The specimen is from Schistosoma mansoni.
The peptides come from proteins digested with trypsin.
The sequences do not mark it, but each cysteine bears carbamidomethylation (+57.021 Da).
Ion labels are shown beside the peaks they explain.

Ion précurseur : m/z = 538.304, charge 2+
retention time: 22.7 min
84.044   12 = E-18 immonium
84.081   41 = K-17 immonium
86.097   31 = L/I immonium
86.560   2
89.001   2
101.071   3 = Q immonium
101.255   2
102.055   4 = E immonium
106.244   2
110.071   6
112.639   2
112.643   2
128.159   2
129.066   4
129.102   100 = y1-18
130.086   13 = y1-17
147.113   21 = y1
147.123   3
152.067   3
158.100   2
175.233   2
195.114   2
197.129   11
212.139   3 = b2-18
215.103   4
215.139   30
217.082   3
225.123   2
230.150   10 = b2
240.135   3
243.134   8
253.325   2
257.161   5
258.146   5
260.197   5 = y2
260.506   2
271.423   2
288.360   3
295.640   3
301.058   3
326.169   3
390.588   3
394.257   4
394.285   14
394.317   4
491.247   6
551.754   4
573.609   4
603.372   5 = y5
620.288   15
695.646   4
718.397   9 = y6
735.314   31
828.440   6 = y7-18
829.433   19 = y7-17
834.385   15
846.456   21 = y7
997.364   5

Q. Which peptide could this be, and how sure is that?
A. TKQDLETLK (confidence 99%)
Likely interfering peptide: ELVDESEQK [z=2] - 243.134 = b2; 491.247 = y4; 620.288 = y5; 735.314 = y6; 834.385 = y7